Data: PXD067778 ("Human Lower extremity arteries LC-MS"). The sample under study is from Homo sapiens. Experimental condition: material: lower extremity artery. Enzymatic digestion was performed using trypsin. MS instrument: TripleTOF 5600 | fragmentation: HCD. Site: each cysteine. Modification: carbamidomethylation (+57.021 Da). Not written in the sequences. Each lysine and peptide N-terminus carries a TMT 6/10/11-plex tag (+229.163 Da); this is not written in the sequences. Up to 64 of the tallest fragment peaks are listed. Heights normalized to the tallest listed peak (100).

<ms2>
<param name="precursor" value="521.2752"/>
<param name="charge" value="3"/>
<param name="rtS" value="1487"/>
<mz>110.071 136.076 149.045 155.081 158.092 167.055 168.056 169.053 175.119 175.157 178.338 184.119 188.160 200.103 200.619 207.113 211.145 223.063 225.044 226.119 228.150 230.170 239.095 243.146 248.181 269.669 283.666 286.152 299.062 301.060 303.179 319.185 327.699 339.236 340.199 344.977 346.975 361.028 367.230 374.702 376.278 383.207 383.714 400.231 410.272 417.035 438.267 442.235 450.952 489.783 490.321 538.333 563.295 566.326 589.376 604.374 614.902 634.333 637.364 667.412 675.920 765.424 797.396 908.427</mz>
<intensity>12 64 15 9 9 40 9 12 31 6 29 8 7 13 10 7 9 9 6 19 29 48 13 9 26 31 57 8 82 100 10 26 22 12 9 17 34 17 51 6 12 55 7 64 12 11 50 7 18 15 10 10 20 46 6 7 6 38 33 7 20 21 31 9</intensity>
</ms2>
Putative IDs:
1) HAQAQYAYPGAR (prob. 99%)
Mass error: +2.4 ppm; Explained intensity: 50%; Cleavages seen: 10 of 11; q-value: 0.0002; Source protein: Nidogen-2 (NID2, Q14112); Residues: 946-957; Taxon: Homo sapiens; Precursor neutral mass: 1560.804 Da; Residues the ladder does not order: G10-A11
Peak annotations: 175.119 y(1) +R, 303.179 y(3) +GA, 400.231 y(4) +P, 200.619 y(4) 2+, 563.295 y(5) +Y, 634.333 y(6) +A, 797.396 y(7) +Y, 367.230 b(1) +H, 184.119 b(1) 2+, 438.267 b(2) +A, 566.326 b(3) +Q, 283.666 b(3) 2+, 637.364 b(4) +A, 319.185 b(4) 2+, 765.424 b(5) +Q, 158.092 y(1)-NH3, 286.152 y(3)-NH3, 908.427 y(8)-NH3, 374.702 b(5)-NH3 2+, 339.236 a(1), 410.272 a(2), 538.333 a(3), 155.081 internal PG, 200.103 internal AQ, 226.119 internal PGA, 110.071 immonium H, 136.076 immonium Y, 230.170 intact tag